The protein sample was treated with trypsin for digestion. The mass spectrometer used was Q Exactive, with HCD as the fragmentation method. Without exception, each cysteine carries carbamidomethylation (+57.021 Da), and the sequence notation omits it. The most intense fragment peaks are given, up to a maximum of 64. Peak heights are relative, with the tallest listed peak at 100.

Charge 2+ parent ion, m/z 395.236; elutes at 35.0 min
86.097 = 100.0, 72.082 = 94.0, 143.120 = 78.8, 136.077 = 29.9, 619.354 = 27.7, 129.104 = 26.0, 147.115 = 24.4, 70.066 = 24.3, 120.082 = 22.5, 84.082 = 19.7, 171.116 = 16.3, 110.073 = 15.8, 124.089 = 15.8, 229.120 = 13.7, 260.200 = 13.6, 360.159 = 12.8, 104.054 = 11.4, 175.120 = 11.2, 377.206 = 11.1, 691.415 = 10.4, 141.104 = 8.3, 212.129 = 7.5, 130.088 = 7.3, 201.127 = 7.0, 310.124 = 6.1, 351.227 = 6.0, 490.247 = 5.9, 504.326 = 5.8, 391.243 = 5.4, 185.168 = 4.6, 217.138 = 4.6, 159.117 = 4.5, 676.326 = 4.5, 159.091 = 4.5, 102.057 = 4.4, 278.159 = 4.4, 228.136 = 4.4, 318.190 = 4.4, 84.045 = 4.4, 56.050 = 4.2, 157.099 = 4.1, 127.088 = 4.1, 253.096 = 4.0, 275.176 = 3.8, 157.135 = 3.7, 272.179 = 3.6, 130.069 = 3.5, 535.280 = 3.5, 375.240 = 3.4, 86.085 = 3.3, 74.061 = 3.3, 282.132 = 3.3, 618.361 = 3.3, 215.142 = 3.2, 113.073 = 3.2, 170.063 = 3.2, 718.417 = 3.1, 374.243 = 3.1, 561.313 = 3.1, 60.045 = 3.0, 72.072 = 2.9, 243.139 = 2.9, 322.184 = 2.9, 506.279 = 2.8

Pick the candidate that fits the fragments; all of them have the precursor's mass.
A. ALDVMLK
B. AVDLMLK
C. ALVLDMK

B. Matched b and y ions: 4 for A, 7 for B and 3 for C.

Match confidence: 99%
Assignments: 86.097 (immonium L/I) | 72.082 (immonium V) | 143.120 (a2) | 619.354 (y5) | 129.104 (y1-H2O) | 147.115 (y1) | 84.082 (immonium K-NH3) | 171.116 (b2) | 229.120 (internal DL) | 260.200 (y2) | 104.054 (immonium M) | 130.088 (y1-NH3) | 201.127 (internal DL-CO) | 504.326 (y4) | 391.243 (y3) | 718.417 (y6)